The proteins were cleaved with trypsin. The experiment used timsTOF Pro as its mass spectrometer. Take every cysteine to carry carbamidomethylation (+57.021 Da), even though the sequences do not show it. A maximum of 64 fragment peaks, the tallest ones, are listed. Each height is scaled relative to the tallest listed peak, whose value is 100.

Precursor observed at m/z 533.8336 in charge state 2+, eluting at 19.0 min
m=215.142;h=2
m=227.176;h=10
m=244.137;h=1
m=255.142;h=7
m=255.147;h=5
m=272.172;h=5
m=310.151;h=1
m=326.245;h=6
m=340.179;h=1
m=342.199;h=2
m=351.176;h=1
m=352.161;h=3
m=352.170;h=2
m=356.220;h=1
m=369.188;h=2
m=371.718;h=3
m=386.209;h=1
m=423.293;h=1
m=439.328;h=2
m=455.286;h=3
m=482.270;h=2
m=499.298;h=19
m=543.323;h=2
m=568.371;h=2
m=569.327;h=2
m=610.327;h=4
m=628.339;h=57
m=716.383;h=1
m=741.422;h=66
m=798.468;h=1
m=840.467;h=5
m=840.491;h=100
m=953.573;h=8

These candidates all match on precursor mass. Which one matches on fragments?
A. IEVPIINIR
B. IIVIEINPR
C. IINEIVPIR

Answer: B (IIVIEINPR). Series b and y, matched ions: 2 for A, 11 for B and 3 for C.

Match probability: 99%
Fragment annotation: 227.176 is b2; 255.147 is y2-NH3; 272.172 is y2; 326.245 is b3; 356.220 is internal IEI; 369.188 is y3-NH3; 386.209 is y3; 439.328 is b4; 455.286 is internal IVIE; 482.270 is y4-NH3; 499.298 is y4; 568.371 is b5; 610.327 is y5-H2O; 628.339 is y5; 741.422 is y6; 840.491 is y7; 953.573 is y8